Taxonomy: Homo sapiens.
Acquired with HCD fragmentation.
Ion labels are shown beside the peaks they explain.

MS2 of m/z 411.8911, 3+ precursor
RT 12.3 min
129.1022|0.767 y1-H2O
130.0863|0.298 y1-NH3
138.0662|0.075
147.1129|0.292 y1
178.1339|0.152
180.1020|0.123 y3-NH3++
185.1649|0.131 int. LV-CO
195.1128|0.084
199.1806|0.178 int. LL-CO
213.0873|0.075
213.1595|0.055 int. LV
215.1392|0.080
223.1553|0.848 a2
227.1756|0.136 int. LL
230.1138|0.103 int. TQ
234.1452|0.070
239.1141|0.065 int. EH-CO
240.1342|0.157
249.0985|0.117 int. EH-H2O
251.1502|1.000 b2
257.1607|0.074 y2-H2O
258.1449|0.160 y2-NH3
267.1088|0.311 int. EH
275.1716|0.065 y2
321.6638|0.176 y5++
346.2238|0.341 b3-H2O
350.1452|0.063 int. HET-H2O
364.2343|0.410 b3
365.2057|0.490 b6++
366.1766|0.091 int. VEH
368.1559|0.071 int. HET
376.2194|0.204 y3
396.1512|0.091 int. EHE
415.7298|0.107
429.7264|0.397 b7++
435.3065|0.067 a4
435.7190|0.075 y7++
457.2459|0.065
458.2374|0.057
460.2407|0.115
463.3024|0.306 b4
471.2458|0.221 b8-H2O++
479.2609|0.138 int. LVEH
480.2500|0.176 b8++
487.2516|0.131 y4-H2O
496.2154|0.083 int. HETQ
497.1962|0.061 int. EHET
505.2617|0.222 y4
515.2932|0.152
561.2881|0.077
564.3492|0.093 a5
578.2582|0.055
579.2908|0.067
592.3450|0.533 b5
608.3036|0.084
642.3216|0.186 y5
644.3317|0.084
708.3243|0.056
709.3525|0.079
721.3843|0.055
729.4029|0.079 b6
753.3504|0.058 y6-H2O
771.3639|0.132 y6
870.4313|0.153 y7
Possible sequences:
1) HLLVEHETQK (very strong)
Monoisotopic mass: 1232.6513 Da
Mass error: +0.1 ppm
Share of listed intensity explained: 85%
Measured neutral mass: 1232.651 Da
Residues the ladder does not order: H1-L2